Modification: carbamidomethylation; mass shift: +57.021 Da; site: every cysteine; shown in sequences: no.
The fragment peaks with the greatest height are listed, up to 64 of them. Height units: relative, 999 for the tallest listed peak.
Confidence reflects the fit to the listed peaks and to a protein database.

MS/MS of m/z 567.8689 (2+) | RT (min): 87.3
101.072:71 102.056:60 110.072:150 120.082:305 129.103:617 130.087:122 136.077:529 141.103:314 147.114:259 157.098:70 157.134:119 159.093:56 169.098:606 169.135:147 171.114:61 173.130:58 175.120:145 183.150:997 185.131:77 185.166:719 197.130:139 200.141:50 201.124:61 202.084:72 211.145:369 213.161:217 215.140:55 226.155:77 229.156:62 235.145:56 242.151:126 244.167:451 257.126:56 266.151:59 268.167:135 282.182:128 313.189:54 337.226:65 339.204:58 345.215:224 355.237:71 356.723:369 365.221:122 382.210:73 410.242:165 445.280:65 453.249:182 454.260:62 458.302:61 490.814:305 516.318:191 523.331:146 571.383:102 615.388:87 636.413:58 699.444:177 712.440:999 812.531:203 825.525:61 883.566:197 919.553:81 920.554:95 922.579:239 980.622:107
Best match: IVPLPVANAIK 0.99
Modified residues: none
Elemental formula: C54H95N13O13
Monoisotopic mass: 1133.7172 Da
Error: +5.3 ppm
Protein: Small ribosomal subunit protein uS19m (CAALFM_CR07760WA, A0A1D8PTL2)
Organism: Candida albicans
Measured neutral mass: 1133.723 Da
Peak assignments: 712.44 = y7 | 185.17 = a2 | 129.10 = y1-H2O | 356.72 = y7^2 | 147.11 = y1 | 922.58 = y9 | 213.16 = b2 | 516.32 = y5 | 453.25 = int(PVANA) | 268.17 = int(PVA) | 130.09 = y1-NH3 | 615.39 = y6 | 382.21 = int(PVAN) | 445.28 = y4 | 825.53 = y8 | 257.13 = int(ANA)

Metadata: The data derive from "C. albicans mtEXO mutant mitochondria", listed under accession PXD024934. The specimen is from Candida albicans. Sample conditions: material: isolated mitochondria; extract: FASP trypsin digest. Cleavage enzyme: trypsin. Fragmentation: HCD; instrument: LTQ Orbitrap Elite.